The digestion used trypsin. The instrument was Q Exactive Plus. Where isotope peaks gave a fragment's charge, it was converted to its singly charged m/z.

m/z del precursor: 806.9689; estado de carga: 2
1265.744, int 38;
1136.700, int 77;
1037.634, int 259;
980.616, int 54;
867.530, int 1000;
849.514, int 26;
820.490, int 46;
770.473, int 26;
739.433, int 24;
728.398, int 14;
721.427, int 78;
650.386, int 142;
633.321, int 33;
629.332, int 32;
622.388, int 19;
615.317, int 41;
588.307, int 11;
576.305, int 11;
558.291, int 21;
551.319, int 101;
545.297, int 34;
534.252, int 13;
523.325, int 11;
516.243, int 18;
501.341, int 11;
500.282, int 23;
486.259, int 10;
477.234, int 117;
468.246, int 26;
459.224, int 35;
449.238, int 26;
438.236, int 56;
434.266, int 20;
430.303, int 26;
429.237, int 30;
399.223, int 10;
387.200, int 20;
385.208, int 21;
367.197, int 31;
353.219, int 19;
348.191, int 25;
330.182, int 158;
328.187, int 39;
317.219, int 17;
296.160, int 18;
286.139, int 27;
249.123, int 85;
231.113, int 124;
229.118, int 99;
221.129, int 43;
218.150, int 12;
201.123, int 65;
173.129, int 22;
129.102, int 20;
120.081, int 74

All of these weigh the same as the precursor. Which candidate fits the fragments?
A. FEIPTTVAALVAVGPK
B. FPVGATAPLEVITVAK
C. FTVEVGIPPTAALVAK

Candidate C, FTVEVGIPPTAALVAK.

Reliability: firm, 99%
Peak identities:
* 120.08 = immonium F
* 129.10 = y1-H2O
* 201.12 = y2-NH3
* 218.15 = y2
* 221.13 = a2
* 229.12 = internal-VE
* 231.11 = b2-H2O
* 249.12 = b2
* 286.14 = internal-EVG
* 296.16 = internal-PPT
* 317.22 = y3
* 328.19 = internal-VEV
* 330.18 = b3-H2O
* 348.19 = b3
* 367.20 = internal-PPTA
* 385.21 = internal-VEVG
* 399.22 = internal-EVGI
* 429.24 = internal-TVEV
* 430.30 = y4
* 434.27 = y9++
* 438.24 = internal-PPTAA
* 449.24 = a4
* 459.22 = b4-H2O
* 477.23 = b4
* 501.34 = y5
* 551.32 = internal-PPTAAL
* 558.29 = b5-H2O
* 576.31 = b5
* 615.32 = b6-H2O
* 633.32 = b6
* 728.40 = b7-H2O
* 770.47 = y8
* 849.51 = y9-H2O
* 867.53 = y9
* 980.62 = y10
* 1037.63 = y11
* 1136.70 = y12
* 1265.74 = y13